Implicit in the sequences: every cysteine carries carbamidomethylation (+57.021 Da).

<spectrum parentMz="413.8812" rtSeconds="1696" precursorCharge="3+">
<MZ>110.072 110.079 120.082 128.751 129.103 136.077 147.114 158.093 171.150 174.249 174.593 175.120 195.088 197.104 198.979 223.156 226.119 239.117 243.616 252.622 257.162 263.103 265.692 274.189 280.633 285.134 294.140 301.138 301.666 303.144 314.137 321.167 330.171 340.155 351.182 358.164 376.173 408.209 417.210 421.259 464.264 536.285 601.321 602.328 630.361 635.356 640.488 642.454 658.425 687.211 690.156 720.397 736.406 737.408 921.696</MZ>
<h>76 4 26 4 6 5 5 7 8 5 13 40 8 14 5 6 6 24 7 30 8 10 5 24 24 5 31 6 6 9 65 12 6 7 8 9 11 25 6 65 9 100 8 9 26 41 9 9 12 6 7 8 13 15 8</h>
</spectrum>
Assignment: HTHQTVDFVR
Reliability: 0.99
Calculated monoisotopic mass: 1238.6156 Da | Precursor mass error: +5.0 ppm | Intensity explained: 60% | Source protein: Inositol oxygenase (MIOX, Q9UGB7)
Peak annotations:
  536.285 y4
  110.072 immonium H
  421.259 y3
  635.356 y5
  175.120 y1
  294.140 b5-H2O++
  252.622 b4++
  120.082 immonium F
  408.209 p-NH3+++
  239.117 b2
  274.189 y2
  736.406 y6
  376.173 b3
  263.103 internal DF
  358.164 b3-H2O
  303.144 b5++
  257.162 y2-NH3
  243.616 b4-H2O++
  158.093 y1-NH3

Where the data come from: This sample is of Homo sapiens origin. The fragmentation method was HCD.